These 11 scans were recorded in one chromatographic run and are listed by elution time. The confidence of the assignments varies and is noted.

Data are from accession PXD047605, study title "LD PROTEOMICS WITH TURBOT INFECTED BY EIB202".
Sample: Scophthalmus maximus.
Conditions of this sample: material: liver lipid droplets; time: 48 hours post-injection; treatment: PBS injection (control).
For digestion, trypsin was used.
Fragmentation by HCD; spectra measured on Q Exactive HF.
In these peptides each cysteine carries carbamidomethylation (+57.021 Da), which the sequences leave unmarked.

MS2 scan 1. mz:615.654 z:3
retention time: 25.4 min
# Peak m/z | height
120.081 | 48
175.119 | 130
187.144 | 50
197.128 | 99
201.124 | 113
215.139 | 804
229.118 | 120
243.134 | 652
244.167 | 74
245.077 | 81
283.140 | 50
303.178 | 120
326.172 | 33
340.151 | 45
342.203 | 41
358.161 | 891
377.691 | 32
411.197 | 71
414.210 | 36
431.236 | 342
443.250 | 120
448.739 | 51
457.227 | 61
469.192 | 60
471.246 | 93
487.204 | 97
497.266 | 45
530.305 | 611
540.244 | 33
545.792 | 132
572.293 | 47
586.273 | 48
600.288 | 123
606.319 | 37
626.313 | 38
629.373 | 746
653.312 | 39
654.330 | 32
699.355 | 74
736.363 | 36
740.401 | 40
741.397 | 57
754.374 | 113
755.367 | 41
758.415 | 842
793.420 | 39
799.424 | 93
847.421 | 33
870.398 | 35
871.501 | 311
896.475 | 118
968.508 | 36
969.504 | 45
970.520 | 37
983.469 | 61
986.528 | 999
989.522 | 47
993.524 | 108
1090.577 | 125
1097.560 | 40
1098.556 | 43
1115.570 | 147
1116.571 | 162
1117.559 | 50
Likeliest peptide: LTEPGQQPPPPESEIPK at M+1 - 90%
Theoretical neutral mass: 1842.9363 Da
Share of listed intensity explained: 19%
Backbone bonds with an ion: 7 of 16
Measured neutral mass: 1843.940 Da (M+1 peak)
Explained peaks: y2 (244.167); y7 (799.424); y8 (896.475); y8^2+ (448.739); y9 (993.524); y9^2+ (497.266); y10 (1090.577); y10^2+ (545.792); b2 (215.139); b6 (626.313); b7 (754.374); b2-H2O (197.128); b3-H2O (326.172); b7-H2O (736.363); a2 (187.144)

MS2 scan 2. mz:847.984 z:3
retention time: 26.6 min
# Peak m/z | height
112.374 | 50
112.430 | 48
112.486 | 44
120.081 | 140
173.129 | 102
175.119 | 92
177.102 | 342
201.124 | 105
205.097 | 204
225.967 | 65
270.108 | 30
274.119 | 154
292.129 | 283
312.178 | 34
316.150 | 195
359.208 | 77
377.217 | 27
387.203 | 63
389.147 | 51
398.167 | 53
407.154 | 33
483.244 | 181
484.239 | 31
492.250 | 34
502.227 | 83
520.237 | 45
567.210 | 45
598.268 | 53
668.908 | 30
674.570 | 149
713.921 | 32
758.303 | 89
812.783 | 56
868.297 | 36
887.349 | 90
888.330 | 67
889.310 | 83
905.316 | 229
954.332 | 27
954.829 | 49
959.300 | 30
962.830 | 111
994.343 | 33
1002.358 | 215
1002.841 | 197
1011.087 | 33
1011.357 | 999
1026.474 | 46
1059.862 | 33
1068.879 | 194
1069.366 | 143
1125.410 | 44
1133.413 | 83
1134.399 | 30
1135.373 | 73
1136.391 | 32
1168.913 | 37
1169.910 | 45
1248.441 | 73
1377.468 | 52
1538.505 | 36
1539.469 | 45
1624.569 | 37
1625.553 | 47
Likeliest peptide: GFSLDPN(deam)GQSCEDMDECDGNHR at M+1 - 90%
Theoretical neutral mass: 2539.9275 Da
Share of listed intensity explained: 76%
Backbone bonds with an ion: 17 of 21
Measured neutral mass: 2540.930 Da (M+1 peak)
Explained peaks: y1 (175.119); y2 (312.178); y4 (483.244); y5 (598.268); y6 (758.303); y7 (887.349); y8 (1002.358); y9 (1133.413); y9^2+ (567.210); y10 (1248.441); y11 (1377.468); y13^2+ (812.783); y15^2+ (905.316); y16^2+ (962.830); y17^2+ (1011.357); y18^2+ (1068.879); y19^2+ (1125.410); y20^2+ (1168.913); b2 (205.097); b3 (292.129); b5 (520.237); y14-NH3^2+ (868.297); y17-NH3^2+ (1002.841); y18-H2O^2+ (1059.862); b3-H2O (274.119); b4-H2O (387.203); b5-H2O (502.227); a2 (177.102); a5 (492.250); internal SL-CO (173.129); internal SL (201.124); internal PN(deam)G (270.108); internal SLD (316.150); internal PN(deam)GQ (398.167); immonium F (120.081)

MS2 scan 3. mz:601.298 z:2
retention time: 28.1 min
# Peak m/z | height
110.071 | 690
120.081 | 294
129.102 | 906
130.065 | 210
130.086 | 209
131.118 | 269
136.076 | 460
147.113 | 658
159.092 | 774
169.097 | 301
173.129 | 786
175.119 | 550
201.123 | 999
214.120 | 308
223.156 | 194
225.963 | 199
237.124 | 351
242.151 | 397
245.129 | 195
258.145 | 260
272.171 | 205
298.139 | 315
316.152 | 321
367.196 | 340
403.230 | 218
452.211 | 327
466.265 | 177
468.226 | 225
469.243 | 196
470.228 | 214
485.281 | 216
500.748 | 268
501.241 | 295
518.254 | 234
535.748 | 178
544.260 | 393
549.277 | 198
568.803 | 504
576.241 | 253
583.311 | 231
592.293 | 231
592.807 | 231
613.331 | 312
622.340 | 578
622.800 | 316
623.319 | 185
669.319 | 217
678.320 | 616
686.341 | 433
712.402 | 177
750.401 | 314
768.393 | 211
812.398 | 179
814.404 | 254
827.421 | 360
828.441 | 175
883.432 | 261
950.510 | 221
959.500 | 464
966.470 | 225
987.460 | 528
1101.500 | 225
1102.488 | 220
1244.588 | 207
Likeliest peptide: VNCDVFVGYK at M+1 - 90%
Theoretical neutral mass: 1199.5645 Da
Share of listed intensity explained: 23%
Backbone bonds with an ion: 8 of 9
Measured neutral mass: 1200.581 Da (M+1 peak)
Explained peaks: y1 (147.113); y3 (367.196); y4 (466.265); y5 (613.331); y6 (712.402); y7 (827.421); y8 (987.460); y9 (1101.500); b2 (214.120); y1-H2O (129.102); y1-NH3 (130.086); immonium F (120.081); immonium Y (136.076)

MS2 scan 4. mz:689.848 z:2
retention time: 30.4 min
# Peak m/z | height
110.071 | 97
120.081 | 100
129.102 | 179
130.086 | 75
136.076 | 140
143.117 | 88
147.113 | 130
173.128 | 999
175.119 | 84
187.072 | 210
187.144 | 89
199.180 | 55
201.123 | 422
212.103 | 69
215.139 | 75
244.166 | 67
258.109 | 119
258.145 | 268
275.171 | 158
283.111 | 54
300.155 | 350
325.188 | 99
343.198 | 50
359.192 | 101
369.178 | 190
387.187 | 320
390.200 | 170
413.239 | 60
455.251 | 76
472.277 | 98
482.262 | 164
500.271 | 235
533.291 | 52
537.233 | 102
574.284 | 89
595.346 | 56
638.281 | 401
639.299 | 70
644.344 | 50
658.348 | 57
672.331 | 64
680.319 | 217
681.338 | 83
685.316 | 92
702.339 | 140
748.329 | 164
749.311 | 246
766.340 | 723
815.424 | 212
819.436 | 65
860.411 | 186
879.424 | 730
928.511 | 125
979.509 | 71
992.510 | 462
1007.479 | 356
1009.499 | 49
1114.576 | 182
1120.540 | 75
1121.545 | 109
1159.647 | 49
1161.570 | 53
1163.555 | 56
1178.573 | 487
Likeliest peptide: SLGELIQTM(ox)N(deam)GAK - 99%
Theoretical neutral mass: 1377.6810 Da
Share of listed intensity explained: 76%
Backbone bonds with an ion: 10 of 12
From protein: Triosephosphate isomerase (tpi1b, A0A8D3D8F6)
Measured neutral mass: 1377.681 Da
Explained peaks: y1 (147.113); y3 (275.171); y4 (390.200); y5 (537.233); y6 (638.281); y7 (766.340); y8 (879.424); y9 (992.510); y10 (1121.545); y11 (1178.573); b2 (201.123); b3 (258.145); b4 (387.187); b5 (500.271); y1-H2O (129.102); y1-NH3 (130.086); y6-CH4SO (574.284); y7-CH4SO (702.339); y7-H2O (748.329); y7-NH3 (749.311); y8-CH4SO (815.424); y9-CH4SO (928.511); y11-CH4SO (1114.576); b4-H2O (369.178); b5-H2O (482.262); b6-H2O (595.346); a2 (173.128); a4 (359.192); a5 (472.277); parent-NH3^2+ (681.338); internal GE (187.072); internal LGE (300.155); internal IQT-H2O (325.188); internal IQT (343.198); internal LGEL (413.239)

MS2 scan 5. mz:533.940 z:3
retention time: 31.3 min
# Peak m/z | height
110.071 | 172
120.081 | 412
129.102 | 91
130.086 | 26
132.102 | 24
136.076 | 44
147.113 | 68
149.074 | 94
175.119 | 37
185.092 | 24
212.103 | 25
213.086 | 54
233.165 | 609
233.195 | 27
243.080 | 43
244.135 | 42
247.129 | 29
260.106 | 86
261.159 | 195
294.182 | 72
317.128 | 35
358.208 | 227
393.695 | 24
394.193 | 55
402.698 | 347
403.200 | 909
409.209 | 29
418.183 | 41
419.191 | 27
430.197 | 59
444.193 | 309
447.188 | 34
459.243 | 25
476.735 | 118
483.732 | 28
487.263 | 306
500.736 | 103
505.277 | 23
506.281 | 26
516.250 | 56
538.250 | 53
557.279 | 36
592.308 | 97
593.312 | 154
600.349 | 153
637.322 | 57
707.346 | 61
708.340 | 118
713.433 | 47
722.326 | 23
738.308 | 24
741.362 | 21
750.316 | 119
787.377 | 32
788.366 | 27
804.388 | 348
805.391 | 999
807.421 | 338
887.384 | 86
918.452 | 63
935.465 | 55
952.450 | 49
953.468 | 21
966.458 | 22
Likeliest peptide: RDYWEHILPASGR - 75%; something else - 25%
Measured neutral mass: 1598.798 Da
Explained peaks: y1 (175.119); y5 (487.263); y5^2+ (244.135); y6 (600.349); y7 (713.433); b5 (750.316); b6 (887.384); b6^2+ (444.193); b7^2+ (500.736); b8^2+ (557.279); a5 (722.326); immonium H (110.071); immonium Y (136.076)

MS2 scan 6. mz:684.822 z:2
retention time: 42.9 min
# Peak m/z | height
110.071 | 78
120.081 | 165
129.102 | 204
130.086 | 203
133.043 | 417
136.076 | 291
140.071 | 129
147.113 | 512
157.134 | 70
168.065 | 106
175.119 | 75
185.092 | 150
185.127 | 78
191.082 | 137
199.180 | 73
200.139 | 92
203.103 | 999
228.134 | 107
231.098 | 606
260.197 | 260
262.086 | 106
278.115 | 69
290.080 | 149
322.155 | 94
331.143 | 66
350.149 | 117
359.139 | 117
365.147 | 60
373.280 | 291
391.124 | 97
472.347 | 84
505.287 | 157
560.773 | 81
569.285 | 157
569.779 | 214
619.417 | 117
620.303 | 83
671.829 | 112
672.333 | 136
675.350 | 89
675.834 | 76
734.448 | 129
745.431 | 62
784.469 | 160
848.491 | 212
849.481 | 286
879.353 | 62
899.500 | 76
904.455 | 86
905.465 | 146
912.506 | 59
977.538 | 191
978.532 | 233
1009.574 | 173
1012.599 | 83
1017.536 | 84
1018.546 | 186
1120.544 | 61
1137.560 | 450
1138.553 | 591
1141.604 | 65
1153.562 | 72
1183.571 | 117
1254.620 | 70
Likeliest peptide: TECENDFVLIK at M+1 - 55%; TECEN(deam)DFVLIK - 35%
Measured neutral mass: 1367.629 Da (M+1 peak)
Explained peaks, assuming the first: y1 (147.113); y2 (260.197); y3 (373.280); y4 (472.347); y5 (619.417); y6 (734.448); y7 (848.491); y8 (977.538); y9 (1137.560); y9^2+ (569.285); b2 (231.098); b3 (391.124); y1-H2O (129.102); y1-NH3 (130.086); y9-NH3 (1120.544); y9-NH3^2+ (560.773); a2 (203.103); internal EC-CO (262.086); internal EC (290.080); immonium F (120.081); immonium C(cam) (133.043)

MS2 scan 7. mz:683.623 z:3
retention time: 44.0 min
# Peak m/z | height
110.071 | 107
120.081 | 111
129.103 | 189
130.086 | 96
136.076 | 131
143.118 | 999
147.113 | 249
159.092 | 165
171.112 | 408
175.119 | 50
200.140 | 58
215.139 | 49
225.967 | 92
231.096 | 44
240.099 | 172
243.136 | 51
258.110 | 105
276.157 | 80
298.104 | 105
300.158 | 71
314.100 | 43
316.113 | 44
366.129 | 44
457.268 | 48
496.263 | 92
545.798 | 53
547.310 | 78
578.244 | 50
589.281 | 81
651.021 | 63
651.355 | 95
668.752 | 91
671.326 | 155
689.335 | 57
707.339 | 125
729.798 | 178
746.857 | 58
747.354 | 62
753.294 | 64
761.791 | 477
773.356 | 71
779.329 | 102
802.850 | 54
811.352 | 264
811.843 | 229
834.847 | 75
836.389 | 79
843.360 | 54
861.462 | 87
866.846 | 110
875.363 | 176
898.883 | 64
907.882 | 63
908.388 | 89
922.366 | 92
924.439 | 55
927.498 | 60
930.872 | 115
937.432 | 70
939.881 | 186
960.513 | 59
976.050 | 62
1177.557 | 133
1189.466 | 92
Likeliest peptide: GLEQVWM(ox)DDTECTGLEK, carrying a sodium ion in place of a proton (+21.982 Da) at an undetermined site - 90%
Measured neutral mass: 2047.847 Da
Explained peaks: y1 (147.113); y2 (276.157); y5 (547.310); y6 (707.339); y7 (836.389); y8 (937.432); y10 (1189.466); y11^2+ (668.752); y12^2+ (761.791); y14^2+ (875.363); y15^2+ (939.881); b2 (171.112); b3 (300.158); y1-H2O (129.103); y1-NH3 (130.086); y6-H2O (689.335); y12-CH4SO^2+ (729.798); y12-NH3^2+ (753.294); y14-NH3^2+ (866.846); y15-CH4SO^2+ (907.882); y15-H2O^2+ (930.872); b7-NH3 (843.360); a2 (143.118); internal LE-CO (215.139); internal TE (231.096); internal EQ-H2O (240.099); internal LE (243.136); internal EQ (258.110); immonium W (159.092); y15-CH4SO^2+ isotope (908.388)

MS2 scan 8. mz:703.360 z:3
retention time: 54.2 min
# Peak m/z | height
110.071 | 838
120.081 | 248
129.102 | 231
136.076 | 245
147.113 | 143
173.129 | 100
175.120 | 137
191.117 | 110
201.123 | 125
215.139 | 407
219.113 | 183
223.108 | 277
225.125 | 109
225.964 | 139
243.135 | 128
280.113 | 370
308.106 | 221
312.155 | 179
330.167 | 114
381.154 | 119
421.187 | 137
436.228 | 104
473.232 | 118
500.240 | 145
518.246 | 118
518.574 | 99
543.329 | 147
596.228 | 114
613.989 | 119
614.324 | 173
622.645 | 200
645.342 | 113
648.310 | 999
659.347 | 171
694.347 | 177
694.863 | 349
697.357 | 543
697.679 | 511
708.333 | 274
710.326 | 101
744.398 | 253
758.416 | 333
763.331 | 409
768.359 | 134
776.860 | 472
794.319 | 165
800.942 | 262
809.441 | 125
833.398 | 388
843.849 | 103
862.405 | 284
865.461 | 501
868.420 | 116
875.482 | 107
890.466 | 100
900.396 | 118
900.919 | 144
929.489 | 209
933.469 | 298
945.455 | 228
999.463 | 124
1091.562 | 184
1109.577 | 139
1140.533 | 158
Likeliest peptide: ELSILHSDTLHVDPDNFR - 90%
Theoretical neutral mass: 2107.0334 Da
Share of listed intensity explained: 52%
Backbone bonds with an ion: 11 of 17
Measured neutral mass: 2107.058 Da
Explained peaks: y1 (175.120); y3 (436.228); y5 (648.310); y6 (763.331); y7 (862.405); y8 (999.463); y8^2+ (500.240); y12^2+ (708.333); y13^2+ (776.860); y14^2+ (833.398); y16^2+ (933.469); y16^3+ (622.645); b2 (243.135); b3 (330.167); b10 (1109.577); y13-NH3^2+ (768.359); b2-H2O (225.125); b3-H2O (312.155); b10-H2O (1091.562); a2 (215.139); parent-H2O^3+ (697.357); parent-NH3^3+ (697.679); internal LS-CO (173.129); internal LS (201.123); immonium H (110.071); immonium F (120.081)

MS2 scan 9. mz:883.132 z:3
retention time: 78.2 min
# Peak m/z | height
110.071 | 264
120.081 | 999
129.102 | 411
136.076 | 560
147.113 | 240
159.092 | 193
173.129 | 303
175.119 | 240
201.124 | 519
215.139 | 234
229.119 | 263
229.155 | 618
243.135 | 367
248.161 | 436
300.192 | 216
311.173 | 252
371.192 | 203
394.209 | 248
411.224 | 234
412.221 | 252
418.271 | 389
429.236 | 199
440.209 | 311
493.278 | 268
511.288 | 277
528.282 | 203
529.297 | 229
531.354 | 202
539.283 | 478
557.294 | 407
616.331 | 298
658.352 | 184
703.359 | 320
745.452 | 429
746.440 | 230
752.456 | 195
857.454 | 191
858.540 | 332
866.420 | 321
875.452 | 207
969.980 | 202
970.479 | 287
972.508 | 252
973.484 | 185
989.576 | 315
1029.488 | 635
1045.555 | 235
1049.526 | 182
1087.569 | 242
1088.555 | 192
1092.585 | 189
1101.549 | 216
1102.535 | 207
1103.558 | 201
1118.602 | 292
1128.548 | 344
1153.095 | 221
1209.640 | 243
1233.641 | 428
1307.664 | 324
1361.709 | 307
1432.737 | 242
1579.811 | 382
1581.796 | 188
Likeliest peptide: LEQSVPVNTVFAQDEMIDVIGITK at M+1 - 99%
Theoretical neutral mass: 2645.3622 Da
Share of listed intensity explained: 49%
Backbone bonds with an ion: 15 of 23
Measured neutral mass: 2646.374 Da (M+1 peak)
Explained peaks: y1 (147.113); y2 (248.161); y4 (418.271); y5 (531.354); y7 (745.452); y8 (858.540); y9 (989.576); y10 (1118.602); y11 (1233.641); y12 (1361.709); y13 (1432.737); y14 (1579.811); y19^2+ (1045.555); b2 (243.135); b3 (371.192); b5 (557.294); y1-H2O (129.102); y4-NH3^2+ (201.124); b4-H2O (440.209); b5-H2O (539.283); a2 (215.139); a5 (529.297); internal ID (229.119); internal PVN (311.173); internal QSVP (412.221); internal PVNTV (511.288); immonium F (120.081)

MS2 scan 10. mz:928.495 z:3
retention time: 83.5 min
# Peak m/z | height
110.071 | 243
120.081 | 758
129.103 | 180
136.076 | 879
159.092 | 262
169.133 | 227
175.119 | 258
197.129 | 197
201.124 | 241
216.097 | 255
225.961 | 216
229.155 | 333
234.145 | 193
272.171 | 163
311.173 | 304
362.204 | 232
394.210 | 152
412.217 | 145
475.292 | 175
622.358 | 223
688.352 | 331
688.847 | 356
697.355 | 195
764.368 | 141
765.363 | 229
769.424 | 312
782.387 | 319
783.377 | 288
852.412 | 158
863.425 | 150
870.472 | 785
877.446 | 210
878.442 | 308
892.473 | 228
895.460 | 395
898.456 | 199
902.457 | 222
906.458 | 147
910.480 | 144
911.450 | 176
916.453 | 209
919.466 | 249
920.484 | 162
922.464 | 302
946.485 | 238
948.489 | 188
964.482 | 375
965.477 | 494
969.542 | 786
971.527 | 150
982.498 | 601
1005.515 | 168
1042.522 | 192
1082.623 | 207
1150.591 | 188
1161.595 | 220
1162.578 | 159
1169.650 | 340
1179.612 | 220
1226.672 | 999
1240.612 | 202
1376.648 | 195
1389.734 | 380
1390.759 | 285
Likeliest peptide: QHSTNTLLSPVNTYGSLVTFFLGASK at M+1 - 90%
Theoretical neutral mass: 2781.4337 Da
Share of listed intensity explained: 71%
Backbone bonds with an ion: 14 of 25
Measured neutral mass: 2782.463 Da (M+1 peak)
Explained peaks: y2 (234.145); y4 (362.204); y5 (475.292); y6 (622.358); y7 (769.424); y8 (870.472); y9 (969.542); y10 (1082.623); y11 (1169.650); y12 (1226.672); y13 (1389.734); b7 (782.387); b8 (895.460); b9 (982.498); b13^2+ (697.355); y1-H2O (129.103); y17-NH3^2+ (892.473); b7-H2O (764.368); b7-NH3 (765.363); b8-H2O (877.446); b8-NH3 (878.442); b9-H2O (964.482); b9-NH3 (965.477); b11-NH3 (1161.595); b13-H2O^2+ (688.352); b13-NH3^2+ (688.847); b17-H2O^2+ (898.456); b18-NH3^2+ (948.489); parent-NH3^3+ (922.464); internal PV-CO (169.133); internal PV (197.129); internal LS (201.124); internal TN (216.097); internal PVN (311.173); internal PVNT (412.217); immonium H (110.071); immonium F (120.081); immonium Y (136.076)

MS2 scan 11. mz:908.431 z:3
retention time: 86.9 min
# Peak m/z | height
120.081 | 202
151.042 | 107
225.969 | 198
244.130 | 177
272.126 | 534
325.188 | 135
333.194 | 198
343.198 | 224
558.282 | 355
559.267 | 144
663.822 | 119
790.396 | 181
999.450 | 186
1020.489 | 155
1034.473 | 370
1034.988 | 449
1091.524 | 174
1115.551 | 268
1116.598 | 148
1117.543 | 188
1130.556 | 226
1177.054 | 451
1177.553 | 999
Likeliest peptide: VDGVN(deam)GLADDLIESGHPENASVAEWK - 30%; VDGVNGLADDLIESGHPEN(deam)ASVAEWK - 5%; something else - 65%
Measured neutral mass: 2722.271 Da
Explained peaks, assuming the first: y2 (333.194); y7 (790.396); y10 (1130.556); y19^2+ (1034.473); y22^2+ (1177.054); b3 (272.126); a3 (244.130); y22^2+ isotope (1177.553)